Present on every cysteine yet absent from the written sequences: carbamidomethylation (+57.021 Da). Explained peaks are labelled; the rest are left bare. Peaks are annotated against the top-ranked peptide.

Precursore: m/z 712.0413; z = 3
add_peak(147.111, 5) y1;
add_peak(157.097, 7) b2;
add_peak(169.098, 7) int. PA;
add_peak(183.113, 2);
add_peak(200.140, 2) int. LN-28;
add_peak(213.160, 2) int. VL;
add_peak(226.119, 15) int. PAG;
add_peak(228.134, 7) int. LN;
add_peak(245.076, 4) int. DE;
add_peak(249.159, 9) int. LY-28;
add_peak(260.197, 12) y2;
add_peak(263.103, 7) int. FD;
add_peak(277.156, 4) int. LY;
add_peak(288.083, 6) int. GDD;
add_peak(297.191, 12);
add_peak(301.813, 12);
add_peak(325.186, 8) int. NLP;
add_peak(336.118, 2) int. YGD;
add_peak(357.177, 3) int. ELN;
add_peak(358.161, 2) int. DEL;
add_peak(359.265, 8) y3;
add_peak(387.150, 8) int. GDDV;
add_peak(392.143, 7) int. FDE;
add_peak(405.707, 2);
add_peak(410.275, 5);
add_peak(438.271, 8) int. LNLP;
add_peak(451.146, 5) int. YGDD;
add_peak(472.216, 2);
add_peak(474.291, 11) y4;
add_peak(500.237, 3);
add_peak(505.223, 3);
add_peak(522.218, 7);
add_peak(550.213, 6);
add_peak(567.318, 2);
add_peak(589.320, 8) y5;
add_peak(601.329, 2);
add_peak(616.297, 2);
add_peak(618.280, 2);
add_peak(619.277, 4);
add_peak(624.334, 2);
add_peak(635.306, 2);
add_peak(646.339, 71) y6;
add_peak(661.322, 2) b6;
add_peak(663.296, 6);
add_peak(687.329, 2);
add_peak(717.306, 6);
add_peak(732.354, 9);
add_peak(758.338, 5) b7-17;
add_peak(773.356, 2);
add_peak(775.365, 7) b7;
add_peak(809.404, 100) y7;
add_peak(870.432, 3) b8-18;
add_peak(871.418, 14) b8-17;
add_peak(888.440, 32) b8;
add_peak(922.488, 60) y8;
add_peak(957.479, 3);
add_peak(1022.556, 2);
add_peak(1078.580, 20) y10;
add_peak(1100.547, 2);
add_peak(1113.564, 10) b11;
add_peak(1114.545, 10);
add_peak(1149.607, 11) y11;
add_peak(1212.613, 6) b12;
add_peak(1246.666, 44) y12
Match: GVFDELNLPAGVLYGDDVLK
Probability: 0.99
Molecular formula: C98H152N22O31; Calculated mass: 2133.0994 Da; Precursor mass error: +1.3 ppm; Cleavages seen: 15 of 19; Protein's organism: Sordaria macrospora

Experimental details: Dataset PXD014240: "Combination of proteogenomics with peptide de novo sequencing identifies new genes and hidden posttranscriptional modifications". Taxonomy: Sordaria macrospora. Sample details: strain: R19027 (wild type); genotype: wild type; genome: PRJNA391581; material: mycelium; time: 7 days; medium: BMM liquid medium; method: trypsin digestion, pH 8. The protease here was trypsin.